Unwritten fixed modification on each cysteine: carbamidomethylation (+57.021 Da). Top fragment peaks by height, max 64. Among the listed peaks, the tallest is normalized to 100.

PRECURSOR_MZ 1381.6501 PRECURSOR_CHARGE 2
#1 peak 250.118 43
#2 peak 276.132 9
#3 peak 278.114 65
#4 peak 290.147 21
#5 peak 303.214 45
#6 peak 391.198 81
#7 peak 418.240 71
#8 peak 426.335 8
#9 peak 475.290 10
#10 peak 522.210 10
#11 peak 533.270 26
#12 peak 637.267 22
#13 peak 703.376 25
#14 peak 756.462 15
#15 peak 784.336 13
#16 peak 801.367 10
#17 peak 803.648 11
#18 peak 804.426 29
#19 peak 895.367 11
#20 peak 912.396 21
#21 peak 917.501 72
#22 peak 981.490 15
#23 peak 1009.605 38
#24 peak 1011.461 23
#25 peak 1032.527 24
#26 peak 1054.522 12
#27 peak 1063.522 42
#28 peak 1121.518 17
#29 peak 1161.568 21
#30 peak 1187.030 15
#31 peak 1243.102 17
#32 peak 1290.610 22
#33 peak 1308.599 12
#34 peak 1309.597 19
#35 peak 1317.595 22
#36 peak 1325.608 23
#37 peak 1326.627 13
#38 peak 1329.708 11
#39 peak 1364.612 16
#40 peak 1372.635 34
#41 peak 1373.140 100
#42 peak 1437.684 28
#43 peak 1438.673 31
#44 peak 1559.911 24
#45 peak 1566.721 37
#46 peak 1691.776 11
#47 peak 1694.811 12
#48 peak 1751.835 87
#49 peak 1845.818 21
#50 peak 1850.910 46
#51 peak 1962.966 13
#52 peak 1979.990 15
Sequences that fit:
1. NYIMDFQVGKEFEEDLTGIDDRK | 0.99
Modified residues: none
Monoisotopic mass: 2761.2905 Da
Share of listed intensity explained: 78%
Cleavages seen: 19 of 22
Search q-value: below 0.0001
From protein: Retinol-binding protein 1 (RBP1, P09455)
Protein's organism: Homo sapiens
Assigned peaks:
250.118,a2
276.132,int. FQ
278.114,b2
303.214,y2
391.198,b3
418.240,y3
533.270,y4
637.267,b5
703.376,y6
784.336,b6
801.367,b13^2+
804.426,y7
895.367,b7-NH3
912.396,b7
917.501,y8
981.490,y17-NH3^2+
1011.461,b8
1032.527,y9
1054.522,y18-H2O^2+
1063.522,y18^2+
1161.568,y10
1243.102,y21^2+
1290.610,y11
1308.599,b22^2+
1325.608,b11
1372.635,p-H2O^2+
1373.140,p-NH3^2+
1437.684,y12
1566.721,y13
1694.811,y14
1751.835,y15
1845.818,b15
1850.910,y16

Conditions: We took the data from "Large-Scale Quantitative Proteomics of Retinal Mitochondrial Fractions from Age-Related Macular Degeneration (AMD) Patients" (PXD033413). organism=Homo sapiens. Experimental condition: material: retinal pigment epithelium, organelle-enriched fraction; clinical group: early AMD (Minnesota Grading System stage 2). Protease used: trypsin. MS instrument: Orbitrap Fusion Lumos.